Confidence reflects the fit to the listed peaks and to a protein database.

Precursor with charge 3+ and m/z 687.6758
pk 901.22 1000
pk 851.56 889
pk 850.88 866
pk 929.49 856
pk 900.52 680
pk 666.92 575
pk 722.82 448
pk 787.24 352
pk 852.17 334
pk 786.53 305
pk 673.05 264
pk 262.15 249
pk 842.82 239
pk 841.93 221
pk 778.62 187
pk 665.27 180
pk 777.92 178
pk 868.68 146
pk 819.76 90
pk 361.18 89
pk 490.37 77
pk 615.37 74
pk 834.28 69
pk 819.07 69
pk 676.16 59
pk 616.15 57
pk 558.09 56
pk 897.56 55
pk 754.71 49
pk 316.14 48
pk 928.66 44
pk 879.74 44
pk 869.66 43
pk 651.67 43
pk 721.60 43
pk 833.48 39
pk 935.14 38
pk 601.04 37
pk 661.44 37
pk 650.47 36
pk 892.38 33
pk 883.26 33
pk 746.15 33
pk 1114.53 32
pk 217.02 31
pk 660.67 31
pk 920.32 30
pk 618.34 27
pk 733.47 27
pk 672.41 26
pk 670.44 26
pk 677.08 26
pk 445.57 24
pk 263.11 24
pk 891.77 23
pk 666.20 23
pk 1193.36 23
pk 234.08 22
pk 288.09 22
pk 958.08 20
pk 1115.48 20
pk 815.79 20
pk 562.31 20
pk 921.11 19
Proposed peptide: (+57.02)-FGVEQDVDM(+15.99)VFASFIRK (confidence 0.85)
Modified residues: carbamidomethylation on the N-terminus and oxidation on M9
Chemical formula: C93H141N23O28S
Monoisotopic mass: 2060.0037 Da
Precursor mass error: +0.9 ppm
Bond coverage: 11 of 16
From protein: Pyruvate kinase PKM (Pkm, P52480)
Residues: 231-247
Organism: Mus musculus
Assigned peaks:
* 262.15 = b2
* 361.18 = b3
* 490.37 = b4
* 558.09 = y9^2
* 615.37 = y10^2
* 618.34 = b5
* 650.47 = y5
* 665.27 = y11^2
* 721.60 = y6
* 722.82 = y12^2
* 733.47 = b6
* 786.53 = y13^2
* 841.93 = y14-H2O^2
* 842.82 = y14-NH3^2
* 850.88 = y14^2
* 868.68 = y7
* 869.66 = y7 iso1
* 900.52 = y15^2
* 958.08 = b16^2
* 1114.53 = y9
* 1115.48 = y9 iso1

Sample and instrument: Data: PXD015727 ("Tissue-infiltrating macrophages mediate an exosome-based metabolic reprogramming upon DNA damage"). The sample was taken from Mus musculus. Sample details: run type: fraction series; material: bone marrow-derived macrophage conditioned medium; medium: serum-free medium; time: 24 hours culture; extract: SDS-PAGE gel slices, in-gel trypsin digest. For digestion, trypsin was used. MS/MS acquired on LTQ Orbitrap. Fragment m/z values are accurate only to about 0.5.